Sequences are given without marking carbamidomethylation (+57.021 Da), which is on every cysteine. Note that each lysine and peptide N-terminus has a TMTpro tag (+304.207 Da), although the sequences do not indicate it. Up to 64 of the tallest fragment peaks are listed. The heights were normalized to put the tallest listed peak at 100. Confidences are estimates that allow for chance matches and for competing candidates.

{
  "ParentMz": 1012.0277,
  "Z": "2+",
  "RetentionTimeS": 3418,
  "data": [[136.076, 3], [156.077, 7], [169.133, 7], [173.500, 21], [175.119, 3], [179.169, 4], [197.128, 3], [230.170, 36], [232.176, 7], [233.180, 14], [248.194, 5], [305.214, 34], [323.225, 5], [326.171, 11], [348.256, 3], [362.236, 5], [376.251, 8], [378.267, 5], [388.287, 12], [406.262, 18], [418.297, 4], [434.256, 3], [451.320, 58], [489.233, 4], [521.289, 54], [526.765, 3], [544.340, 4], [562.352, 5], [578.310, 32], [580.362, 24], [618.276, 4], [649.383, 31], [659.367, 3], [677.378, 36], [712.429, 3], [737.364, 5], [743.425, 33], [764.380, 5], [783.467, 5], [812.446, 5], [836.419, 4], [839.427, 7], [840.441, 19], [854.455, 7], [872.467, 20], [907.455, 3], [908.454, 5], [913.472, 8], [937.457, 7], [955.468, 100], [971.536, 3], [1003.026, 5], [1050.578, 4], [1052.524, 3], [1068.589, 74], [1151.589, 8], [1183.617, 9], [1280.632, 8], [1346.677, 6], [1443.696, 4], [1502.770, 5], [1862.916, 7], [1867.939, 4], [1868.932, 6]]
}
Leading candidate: TDGVYDPVEYEK (very high)
Chemical formula: C79[13C]14H141N15[15N]4O30
Calculated monoisotopic mass: 2022.0443 Da
Share of listed intensity explained: 76%
Cleavages seen: 11 of 11
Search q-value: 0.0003
Taxon: Rattus norvegicus
Order taken from the database: none
Peaks accounted for: b(6) 955.468; y(6) 1068.589; y(1) 451.320; b(2) 521.289; b(4) 677.378; tag ion 305.214; y(3) 743.425; b(3) 578.310; a(4) 649.383; y(2) 580.362; y(4) 872.467; b(5) 840.441; b(1) 406.262; int(PVE) 326.171; y(7) 1183.617; b(8) 1151.589; b(9) 1280.632; b(6)-18 937.457; int(PV-28) 169.133; y(4)-18 854.455; y(8) 1346.677; a(5) 812.446; a(1) 378.267; y(2)-18 562.352; y(10) 1502.770; prec-18^2+ 1003.026; y(6)-18 1050.578; b(10) 1443.696; int(PVEY) 489.233; int(PVEYE) 618.276; imm(Y) 136.076; int(PV) 197.128; y(5) 971.536; b(4)-18 659.367; b(7) 1052.524

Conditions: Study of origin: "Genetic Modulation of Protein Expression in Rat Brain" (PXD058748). Sampled organism(s): Rattus norvegicus. Conditions of this sample: material: whole brain. For digestion, trypsin was used. These are HCD spectra acquired on Orbitrap Fusion.